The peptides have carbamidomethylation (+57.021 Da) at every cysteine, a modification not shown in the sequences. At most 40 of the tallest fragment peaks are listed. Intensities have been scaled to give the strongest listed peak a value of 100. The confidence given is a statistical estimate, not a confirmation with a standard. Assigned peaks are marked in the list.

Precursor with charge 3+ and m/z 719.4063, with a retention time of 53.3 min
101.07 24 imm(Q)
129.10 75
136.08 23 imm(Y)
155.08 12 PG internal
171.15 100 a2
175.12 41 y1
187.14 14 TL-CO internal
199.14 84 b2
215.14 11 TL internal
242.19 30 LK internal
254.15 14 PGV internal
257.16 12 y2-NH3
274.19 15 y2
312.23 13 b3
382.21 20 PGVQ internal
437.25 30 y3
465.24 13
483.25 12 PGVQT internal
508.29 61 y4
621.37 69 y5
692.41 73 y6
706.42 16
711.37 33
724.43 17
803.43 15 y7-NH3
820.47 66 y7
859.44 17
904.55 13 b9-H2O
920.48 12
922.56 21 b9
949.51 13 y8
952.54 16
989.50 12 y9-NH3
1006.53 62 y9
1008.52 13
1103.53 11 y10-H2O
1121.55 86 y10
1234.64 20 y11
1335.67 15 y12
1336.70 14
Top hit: VVLKPGVQTLDGEQALAYVR (0.99)
Mods: none | Chemical formula: C97H162N26O29 | Calculated monoisotopic mass: 2155.2001 Da | Explained intensity: 81% | Bonds covered: 14 of 19 | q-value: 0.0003 | Observed mass: 2155.197 Da | Residues whose order the peaks leave open: K4-Q8

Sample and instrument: The biological material was derived from Bacillus amyloliquefaciens. Shotgun proteomic profiling of the secreted proteins of the biocontrol strain Bacillus amyloliquefaciens Ba168 to identify antimicrobial proteins active against apple blue mold (Penicillium expansum). A single culture supernatant protein sample was analysed; no comparative groups. Recorded for this sample: strain: Ba168 (CGMCC 6462); material: culture supernatant proteins; medium: inorganic nitrogen medium (glucose, ammonium sulfate); time: 72 h; extract: ammonium sulfate precipitate, tryptic digest. The proteins had been digested by trypsin. The data come from Q Exactive.